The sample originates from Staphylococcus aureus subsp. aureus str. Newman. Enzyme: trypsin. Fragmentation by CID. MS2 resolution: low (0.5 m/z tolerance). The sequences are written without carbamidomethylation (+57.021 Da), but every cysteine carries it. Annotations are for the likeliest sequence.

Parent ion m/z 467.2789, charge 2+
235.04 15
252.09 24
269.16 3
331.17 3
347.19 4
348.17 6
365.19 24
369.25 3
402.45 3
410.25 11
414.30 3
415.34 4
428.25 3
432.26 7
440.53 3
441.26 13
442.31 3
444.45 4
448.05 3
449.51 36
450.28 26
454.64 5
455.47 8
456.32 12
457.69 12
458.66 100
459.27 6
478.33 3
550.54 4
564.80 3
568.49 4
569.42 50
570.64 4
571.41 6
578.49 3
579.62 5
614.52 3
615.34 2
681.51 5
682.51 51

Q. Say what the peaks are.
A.
* 235.04 = b2-NH3
* 252.09 = b2
* 347.19 = b3-H2O
* 348.17 = b3-NH3
* 365.19 = b3
* 369.25 = y3
* 410.25 = y7^2
* 456.32 = y4
* 458.66 = prec-H2O^2
* 478.33 = b4
* 569.42 = y5
* 682.51 = y6

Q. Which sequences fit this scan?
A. NHIISIAR(+10) (0.99)

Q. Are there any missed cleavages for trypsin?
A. Missed sites: 0.

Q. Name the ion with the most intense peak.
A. The signal at m/z 458.66 corresponds to prec-H2O^2, namely the whole peptide after loss of water.